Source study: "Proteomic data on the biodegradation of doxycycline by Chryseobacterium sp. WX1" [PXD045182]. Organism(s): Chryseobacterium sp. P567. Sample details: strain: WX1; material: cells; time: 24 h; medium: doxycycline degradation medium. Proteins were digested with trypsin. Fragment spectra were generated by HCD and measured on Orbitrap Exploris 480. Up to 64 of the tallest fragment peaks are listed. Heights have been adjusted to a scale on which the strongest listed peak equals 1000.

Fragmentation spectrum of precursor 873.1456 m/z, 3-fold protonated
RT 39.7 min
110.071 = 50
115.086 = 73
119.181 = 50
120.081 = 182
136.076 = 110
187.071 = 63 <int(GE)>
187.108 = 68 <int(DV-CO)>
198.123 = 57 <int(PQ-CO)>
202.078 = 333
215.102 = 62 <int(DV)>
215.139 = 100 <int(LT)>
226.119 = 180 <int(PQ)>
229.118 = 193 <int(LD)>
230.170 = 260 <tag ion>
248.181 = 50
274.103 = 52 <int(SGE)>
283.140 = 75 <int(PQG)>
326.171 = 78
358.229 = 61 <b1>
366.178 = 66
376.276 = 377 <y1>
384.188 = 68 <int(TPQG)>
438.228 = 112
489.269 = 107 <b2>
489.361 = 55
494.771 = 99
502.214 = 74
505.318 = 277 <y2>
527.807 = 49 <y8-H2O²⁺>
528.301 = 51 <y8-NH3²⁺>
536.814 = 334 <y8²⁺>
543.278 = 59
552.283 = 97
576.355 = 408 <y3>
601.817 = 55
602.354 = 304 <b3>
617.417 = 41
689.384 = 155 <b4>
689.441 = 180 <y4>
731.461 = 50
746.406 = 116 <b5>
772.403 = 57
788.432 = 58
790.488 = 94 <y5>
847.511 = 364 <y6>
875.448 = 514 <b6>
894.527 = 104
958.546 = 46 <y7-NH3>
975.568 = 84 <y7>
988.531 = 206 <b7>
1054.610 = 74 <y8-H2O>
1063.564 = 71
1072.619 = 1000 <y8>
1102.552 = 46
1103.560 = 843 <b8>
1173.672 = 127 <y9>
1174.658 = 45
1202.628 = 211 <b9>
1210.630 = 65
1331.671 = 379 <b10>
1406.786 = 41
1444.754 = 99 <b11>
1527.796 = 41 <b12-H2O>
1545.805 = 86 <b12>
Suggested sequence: (+229.16)-QMLSGELDVELTPQGTLAEK(+229.16)
P(correct): 99%
Formula: C108[13C]8H195N25[15N]2O38S
Calculated mass: 2616.4086 Da
Precursor error: +2.4 ppm
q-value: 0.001
Precursor neutral mass: 2616.415 Da
Stretches of unproven order: none